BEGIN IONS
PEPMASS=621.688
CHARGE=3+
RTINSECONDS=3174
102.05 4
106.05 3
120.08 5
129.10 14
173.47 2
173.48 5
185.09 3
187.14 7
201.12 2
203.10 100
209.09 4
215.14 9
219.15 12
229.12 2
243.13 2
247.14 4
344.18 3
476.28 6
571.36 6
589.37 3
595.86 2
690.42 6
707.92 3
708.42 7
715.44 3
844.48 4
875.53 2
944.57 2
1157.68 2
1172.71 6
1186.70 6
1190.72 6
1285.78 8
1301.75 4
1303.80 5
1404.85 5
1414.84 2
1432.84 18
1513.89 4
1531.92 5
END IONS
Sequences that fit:
1) FVKTLTGKTITLEVEPS (near certain, 99%)
PTMs: none; Calculated monoisotopic mass: 1862.0401 Da; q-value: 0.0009; Residues the ladder does not order: F1-V2, K3-T4, G7-K8, T9-T11
Peak identities: 106.05 y1, 203.10 y2, 247.14 b2, 476.28 b4, 589.37 b5, 690.42 b6, 875.53 b8, 1190.72 b11, 595.86 b11++, 1303.80 b12, 1432.84 b13, 1531.92 b14, 185.09 y2-H2O, 571.36 b5-H2O, 1172.71 b11-H2O, 1285.78 b12-H2O, 1414.84 b13-H2O, 707.92 b13-H2O++, 708.42 b13-NH3++, 1513.89 b14-H2O, 219.15 a2, 1404.85 a13, 187.14 TL-CO internal, 201.12 EV-CO internal, 215.14 TL internal, 229.12 EV internal, 243.13 LE internal, 344.18 TLE internal, 102.05 immonium E, 120.08 immonium F

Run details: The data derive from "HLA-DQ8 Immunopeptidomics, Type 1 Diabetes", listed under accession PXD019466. The sample is from Homo sapiens. Cells lysed, HLA-DQ purified with anti-DQ antibody (SPV-L3), peptides eluted with acetic acid, RP-HPLC fractionated, concatenated fractions analysed by nanoLC on Orbitrap Fusion, data-dependent acquisition. Experimental condition: material: B lymphoblastoid cells (EBV-transformed), HLA-DQ8 immunopurified peptides; extract: anti-HLA-DQ immunoaffinity, acid elution. The analysis was done without digesting the sample with a protease. The instrument in this experiment was Orbitrap Fusion.